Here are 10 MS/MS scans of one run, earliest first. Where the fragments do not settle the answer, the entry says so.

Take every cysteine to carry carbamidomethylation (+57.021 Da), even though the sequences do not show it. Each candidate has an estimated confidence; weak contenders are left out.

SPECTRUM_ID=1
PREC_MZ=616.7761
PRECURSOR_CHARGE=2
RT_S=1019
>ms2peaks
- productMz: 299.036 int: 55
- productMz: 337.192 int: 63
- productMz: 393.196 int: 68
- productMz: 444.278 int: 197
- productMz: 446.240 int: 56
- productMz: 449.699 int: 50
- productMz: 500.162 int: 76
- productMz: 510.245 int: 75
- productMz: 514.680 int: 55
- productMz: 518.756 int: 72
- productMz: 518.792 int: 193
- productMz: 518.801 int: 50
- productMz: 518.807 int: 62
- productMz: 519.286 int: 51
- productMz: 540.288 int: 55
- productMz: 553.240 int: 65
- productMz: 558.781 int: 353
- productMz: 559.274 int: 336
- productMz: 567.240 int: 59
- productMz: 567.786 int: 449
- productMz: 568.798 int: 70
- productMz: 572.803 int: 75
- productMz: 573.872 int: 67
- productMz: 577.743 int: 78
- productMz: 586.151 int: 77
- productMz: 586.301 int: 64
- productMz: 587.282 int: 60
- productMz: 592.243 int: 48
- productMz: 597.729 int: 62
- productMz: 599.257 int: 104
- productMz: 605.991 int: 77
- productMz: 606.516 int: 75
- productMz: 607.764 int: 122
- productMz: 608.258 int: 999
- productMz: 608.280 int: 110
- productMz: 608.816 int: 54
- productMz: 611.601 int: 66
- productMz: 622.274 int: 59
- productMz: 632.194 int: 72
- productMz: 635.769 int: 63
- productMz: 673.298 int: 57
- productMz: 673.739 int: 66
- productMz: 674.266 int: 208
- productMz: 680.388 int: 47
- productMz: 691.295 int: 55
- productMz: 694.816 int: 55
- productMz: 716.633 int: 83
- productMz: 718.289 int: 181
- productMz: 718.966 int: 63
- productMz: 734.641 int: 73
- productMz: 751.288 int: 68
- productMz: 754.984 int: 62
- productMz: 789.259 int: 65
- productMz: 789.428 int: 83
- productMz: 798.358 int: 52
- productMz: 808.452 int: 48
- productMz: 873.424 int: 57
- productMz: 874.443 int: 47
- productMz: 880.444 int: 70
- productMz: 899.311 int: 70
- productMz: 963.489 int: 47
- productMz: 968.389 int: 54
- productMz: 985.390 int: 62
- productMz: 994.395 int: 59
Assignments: nothing assigned
Plausible peptides: unassigned

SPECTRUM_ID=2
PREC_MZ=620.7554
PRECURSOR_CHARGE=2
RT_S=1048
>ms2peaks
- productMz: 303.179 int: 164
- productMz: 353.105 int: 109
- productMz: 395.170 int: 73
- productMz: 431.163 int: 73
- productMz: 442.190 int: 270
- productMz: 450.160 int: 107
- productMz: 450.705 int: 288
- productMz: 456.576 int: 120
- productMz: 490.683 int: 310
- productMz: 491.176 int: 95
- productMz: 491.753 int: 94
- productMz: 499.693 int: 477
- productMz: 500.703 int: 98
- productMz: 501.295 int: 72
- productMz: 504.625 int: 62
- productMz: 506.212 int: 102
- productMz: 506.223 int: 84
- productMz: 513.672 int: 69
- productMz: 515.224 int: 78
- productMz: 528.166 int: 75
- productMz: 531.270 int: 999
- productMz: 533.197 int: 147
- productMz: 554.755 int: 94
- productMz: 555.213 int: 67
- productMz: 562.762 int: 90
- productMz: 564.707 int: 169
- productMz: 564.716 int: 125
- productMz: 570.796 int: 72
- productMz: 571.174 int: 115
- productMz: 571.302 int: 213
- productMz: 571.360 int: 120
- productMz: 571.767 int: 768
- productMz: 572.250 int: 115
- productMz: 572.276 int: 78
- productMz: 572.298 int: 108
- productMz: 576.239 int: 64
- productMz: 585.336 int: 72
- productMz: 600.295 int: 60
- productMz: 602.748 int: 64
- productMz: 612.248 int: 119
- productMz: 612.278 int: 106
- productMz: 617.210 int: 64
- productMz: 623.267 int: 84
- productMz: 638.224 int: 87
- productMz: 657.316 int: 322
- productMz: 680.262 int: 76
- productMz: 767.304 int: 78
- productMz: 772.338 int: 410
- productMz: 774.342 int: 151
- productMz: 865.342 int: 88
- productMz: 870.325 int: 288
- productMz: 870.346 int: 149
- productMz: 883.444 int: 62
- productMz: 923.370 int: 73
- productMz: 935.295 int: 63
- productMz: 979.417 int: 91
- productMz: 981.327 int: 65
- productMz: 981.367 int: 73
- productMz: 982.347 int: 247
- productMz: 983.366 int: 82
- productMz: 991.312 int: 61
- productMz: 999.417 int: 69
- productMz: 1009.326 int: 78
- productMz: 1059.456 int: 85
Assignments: nothing assigned
Plausible peptides: unknown

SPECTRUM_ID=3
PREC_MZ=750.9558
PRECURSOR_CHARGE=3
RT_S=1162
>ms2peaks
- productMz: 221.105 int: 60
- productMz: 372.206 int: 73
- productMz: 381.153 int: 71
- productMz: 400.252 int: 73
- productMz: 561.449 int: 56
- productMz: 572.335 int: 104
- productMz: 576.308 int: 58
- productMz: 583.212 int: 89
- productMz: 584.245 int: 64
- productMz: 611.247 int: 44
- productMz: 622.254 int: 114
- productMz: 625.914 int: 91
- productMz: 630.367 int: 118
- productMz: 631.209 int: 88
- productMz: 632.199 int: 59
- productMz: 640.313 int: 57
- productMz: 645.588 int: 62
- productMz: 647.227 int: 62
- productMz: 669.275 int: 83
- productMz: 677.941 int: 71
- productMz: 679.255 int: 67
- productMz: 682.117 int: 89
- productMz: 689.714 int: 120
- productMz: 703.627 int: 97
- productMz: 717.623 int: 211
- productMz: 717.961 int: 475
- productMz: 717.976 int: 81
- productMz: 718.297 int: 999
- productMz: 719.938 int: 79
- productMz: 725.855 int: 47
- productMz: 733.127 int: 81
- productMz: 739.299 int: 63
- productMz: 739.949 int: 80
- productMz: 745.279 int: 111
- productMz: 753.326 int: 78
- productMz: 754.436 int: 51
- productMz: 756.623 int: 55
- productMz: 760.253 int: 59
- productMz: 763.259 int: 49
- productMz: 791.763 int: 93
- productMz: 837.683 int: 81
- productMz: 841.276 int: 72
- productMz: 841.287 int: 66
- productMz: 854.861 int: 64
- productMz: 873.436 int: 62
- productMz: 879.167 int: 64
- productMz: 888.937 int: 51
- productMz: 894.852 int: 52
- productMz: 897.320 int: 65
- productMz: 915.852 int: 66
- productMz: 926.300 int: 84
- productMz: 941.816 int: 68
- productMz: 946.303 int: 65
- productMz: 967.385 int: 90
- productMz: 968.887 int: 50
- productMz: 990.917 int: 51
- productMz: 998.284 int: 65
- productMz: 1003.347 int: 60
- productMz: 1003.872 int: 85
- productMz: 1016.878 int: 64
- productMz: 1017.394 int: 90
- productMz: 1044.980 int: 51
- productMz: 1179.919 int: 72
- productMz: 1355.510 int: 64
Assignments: nothing assigned
Plausible peptides: unidentified

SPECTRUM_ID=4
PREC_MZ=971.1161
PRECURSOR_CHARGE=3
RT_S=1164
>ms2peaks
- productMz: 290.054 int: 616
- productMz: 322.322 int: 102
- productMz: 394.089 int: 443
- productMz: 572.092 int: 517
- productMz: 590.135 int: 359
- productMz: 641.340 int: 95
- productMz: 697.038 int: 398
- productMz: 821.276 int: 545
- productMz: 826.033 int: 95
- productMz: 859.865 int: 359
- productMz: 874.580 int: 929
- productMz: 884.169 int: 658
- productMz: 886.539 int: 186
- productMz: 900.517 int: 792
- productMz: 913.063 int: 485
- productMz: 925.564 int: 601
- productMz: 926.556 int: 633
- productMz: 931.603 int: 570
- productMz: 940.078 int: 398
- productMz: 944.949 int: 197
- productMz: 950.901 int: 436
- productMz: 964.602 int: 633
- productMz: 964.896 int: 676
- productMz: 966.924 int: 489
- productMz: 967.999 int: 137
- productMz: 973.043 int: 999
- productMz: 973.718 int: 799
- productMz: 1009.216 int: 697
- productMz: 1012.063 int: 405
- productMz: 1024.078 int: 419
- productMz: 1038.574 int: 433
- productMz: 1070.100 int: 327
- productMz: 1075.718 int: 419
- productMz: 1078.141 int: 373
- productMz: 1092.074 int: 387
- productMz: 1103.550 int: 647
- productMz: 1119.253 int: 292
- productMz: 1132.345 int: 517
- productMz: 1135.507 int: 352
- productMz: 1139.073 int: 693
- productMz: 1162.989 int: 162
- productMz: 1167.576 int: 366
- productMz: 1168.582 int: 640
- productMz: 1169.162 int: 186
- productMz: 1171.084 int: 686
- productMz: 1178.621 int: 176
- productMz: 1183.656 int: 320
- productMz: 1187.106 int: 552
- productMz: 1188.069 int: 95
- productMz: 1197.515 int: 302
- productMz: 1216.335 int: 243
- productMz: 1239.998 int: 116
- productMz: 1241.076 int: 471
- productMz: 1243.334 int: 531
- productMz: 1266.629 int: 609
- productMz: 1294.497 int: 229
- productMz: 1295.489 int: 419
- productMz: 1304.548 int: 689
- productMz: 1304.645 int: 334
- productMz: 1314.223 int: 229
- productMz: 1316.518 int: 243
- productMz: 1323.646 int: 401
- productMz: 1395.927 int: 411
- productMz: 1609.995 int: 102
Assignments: nothing assigned
Plausible peptides: no peptide assigned

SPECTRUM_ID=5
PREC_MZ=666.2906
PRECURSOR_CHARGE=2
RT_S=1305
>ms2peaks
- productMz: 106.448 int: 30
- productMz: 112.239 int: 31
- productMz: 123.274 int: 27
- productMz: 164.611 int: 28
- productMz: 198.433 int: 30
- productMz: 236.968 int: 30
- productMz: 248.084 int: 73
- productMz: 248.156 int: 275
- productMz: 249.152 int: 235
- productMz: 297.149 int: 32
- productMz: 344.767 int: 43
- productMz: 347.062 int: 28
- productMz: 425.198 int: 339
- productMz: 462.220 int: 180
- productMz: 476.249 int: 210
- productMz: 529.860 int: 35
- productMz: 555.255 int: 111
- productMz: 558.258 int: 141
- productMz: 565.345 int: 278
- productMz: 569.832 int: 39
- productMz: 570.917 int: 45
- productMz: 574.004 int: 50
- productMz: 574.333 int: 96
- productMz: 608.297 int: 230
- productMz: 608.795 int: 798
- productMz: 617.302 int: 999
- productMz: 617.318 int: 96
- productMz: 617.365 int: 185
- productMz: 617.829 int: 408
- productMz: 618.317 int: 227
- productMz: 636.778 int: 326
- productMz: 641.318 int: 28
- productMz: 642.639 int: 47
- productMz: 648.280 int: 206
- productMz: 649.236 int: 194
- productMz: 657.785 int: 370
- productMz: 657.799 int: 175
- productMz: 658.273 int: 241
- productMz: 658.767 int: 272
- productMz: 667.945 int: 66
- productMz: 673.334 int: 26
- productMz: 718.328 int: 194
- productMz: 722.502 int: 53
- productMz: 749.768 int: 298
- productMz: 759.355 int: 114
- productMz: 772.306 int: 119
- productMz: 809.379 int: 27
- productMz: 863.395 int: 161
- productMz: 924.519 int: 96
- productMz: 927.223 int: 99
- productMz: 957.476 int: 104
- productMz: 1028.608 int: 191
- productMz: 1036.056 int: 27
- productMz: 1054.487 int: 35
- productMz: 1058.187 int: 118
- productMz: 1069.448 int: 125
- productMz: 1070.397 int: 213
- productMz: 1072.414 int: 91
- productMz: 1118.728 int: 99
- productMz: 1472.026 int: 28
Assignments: nothing assigned
Plausible peptides: no reliable match

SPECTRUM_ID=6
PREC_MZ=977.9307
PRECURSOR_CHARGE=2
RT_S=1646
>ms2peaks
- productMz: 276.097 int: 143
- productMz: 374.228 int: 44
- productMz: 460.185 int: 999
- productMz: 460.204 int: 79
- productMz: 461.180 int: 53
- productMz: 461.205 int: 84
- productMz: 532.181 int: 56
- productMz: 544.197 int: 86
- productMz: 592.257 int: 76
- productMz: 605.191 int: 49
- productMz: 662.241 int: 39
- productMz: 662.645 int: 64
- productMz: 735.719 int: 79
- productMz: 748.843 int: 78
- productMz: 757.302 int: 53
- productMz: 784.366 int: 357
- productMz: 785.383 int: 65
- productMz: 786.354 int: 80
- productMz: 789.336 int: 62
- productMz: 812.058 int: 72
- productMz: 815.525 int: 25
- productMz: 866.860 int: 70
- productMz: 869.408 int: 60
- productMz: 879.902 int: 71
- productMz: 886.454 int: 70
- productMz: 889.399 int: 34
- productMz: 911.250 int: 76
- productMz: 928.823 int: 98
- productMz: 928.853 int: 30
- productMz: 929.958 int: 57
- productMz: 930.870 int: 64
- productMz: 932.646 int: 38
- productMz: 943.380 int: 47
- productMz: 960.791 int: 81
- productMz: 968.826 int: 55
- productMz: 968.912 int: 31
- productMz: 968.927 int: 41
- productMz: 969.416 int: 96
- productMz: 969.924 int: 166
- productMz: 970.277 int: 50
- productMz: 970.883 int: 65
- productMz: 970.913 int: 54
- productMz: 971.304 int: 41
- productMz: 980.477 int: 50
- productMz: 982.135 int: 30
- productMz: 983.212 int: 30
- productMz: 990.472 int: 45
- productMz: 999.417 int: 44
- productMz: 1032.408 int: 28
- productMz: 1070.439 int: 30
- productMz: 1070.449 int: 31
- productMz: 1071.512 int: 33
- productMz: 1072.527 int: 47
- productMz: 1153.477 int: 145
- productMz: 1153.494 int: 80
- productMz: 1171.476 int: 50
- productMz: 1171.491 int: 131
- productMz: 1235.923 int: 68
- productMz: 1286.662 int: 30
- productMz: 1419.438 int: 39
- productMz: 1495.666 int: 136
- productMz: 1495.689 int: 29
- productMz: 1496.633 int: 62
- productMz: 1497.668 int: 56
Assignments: nothing assigned
Plausible peptides: none found

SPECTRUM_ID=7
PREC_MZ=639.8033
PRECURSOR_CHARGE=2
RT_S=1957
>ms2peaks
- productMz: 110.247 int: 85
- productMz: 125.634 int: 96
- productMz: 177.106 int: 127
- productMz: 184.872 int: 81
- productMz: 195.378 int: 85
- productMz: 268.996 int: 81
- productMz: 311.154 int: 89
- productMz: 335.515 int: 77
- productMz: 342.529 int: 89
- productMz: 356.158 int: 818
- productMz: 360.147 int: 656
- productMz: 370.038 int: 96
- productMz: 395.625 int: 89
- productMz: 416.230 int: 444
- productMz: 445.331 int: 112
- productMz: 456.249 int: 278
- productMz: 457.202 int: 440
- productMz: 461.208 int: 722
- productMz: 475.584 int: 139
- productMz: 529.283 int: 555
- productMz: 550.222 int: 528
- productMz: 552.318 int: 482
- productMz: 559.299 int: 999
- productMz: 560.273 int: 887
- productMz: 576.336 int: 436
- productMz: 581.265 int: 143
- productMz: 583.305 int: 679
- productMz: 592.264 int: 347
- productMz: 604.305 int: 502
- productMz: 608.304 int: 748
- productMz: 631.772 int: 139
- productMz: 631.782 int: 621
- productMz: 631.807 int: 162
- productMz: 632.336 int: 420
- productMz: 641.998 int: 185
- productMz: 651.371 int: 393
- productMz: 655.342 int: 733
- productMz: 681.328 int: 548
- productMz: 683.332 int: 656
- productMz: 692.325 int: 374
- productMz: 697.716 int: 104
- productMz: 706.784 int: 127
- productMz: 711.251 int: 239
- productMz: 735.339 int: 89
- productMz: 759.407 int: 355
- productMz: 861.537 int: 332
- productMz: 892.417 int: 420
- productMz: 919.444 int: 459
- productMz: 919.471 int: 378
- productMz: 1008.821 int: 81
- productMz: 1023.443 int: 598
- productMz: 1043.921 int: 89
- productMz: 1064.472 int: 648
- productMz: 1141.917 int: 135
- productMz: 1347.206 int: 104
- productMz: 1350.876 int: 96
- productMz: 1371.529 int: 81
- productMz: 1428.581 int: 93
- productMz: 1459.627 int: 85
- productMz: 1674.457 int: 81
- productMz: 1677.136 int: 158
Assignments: y4 = 456.25, y8 = 892.42, y10 = 1064.47, b7 = 692.33
Plausible peptides:
#1 TLGDTGFMPPDK	65%

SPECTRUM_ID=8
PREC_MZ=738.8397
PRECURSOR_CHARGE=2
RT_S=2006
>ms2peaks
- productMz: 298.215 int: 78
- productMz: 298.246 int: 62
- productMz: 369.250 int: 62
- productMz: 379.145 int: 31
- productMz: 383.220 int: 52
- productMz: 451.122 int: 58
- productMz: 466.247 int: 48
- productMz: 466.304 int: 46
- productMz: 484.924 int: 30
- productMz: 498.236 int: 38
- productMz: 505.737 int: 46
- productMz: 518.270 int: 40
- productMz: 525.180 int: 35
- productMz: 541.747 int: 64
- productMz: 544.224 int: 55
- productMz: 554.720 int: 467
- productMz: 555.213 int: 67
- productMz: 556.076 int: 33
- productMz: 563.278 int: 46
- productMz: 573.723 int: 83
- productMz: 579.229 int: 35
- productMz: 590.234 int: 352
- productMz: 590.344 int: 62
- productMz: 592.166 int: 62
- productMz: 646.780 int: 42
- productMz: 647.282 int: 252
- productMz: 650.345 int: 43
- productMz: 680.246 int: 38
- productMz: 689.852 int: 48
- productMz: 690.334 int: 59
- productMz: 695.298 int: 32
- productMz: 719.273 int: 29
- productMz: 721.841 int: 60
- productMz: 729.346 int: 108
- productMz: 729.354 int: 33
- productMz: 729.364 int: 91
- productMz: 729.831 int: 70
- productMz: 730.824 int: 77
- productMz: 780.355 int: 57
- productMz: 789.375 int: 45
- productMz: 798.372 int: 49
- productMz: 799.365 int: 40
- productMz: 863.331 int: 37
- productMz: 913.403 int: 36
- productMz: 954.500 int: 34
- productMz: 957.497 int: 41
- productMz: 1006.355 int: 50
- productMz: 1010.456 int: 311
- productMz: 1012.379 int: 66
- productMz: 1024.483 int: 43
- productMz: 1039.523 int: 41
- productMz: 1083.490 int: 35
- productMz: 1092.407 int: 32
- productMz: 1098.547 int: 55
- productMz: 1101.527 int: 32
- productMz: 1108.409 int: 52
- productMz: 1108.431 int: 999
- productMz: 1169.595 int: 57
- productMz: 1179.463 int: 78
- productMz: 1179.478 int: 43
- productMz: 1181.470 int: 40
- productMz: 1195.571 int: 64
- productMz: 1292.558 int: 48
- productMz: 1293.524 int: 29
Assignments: nothing assigned
Plausible peptides: none found

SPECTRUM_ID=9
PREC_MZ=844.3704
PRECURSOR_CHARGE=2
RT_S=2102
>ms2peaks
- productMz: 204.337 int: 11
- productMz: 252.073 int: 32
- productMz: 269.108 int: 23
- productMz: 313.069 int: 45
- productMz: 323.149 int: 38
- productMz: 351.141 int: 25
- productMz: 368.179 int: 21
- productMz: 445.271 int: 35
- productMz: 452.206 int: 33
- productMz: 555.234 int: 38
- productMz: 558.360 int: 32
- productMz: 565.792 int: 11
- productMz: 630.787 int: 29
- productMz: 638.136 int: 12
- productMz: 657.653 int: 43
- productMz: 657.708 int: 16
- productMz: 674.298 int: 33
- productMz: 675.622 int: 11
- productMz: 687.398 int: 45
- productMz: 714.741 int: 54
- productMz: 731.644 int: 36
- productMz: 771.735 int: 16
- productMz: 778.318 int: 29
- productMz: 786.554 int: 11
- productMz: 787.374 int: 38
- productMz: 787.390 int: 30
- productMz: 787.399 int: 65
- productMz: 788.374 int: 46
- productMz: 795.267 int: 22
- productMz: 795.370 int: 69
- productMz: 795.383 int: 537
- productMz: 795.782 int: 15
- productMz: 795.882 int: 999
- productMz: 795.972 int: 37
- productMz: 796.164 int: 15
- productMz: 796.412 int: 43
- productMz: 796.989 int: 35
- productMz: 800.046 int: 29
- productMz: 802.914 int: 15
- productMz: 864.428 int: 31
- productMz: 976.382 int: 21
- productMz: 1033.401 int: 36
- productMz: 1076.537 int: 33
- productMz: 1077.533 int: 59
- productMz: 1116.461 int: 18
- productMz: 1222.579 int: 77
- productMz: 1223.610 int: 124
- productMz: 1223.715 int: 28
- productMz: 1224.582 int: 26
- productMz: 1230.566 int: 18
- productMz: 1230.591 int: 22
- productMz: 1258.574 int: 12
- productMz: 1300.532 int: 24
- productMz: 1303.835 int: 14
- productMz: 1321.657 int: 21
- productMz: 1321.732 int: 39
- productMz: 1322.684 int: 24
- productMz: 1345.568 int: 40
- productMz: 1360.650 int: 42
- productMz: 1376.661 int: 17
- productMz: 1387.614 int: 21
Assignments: nothing assigned
Plausible peptides: unknown

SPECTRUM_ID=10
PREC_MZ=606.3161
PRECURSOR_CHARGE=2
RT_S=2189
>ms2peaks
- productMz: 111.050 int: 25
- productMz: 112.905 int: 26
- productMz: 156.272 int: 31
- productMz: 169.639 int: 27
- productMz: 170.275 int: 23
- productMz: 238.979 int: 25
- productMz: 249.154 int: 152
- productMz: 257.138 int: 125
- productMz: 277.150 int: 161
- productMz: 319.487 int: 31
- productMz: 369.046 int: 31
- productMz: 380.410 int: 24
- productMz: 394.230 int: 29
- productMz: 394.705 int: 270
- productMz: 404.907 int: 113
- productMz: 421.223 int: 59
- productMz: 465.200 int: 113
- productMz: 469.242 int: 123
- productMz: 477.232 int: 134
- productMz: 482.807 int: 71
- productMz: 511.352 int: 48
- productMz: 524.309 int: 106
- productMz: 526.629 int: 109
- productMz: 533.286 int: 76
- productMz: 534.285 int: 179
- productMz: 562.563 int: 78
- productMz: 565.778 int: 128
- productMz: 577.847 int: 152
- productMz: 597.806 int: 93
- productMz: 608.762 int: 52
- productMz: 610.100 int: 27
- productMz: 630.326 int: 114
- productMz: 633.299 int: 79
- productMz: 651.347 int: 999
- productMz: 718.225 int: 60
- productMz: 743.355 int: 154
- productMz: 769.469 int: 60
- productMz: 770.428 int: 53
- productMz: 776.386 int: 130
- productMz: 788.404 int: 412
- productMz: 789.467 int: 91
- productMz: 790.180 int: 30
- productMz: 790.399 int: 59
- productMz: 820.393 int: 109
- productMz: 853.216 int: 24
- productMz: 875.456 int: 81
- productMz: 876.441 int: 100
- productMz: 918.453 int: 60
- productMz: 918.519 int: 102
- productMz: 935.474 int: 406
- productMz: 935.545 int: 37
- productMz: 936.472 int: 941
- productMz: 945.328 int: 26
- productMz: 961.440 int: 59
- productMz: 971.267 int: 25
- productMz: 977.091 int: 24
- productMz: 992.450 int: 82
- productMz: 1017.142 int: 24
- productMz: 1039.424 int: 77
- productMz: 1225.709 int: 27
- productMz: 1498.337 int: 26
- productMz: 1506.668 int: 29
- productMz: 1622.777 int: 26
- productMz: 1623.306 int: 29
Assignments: y5 = 651.35, y6 = 788.40, y6++ = 394.71, y7 = 935.47, b2 = 277.15, y7-NH3 = 918.45, precursor-NH3++ = 597.81, internal SFIE = 477.23
Plausible peptides:
#1 YIFHSFIER	35%

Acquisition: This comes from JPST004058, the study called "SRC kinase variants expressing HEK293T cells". The sample was taken from Homo sapiens. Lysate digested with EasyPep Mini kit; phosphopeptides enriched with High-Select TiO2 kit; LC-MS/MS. Sample conditions: strain: HEK293T; material: cell lysate; extract: TiO2 phosphopeptide enrichment. Protease for the digest: trypsin.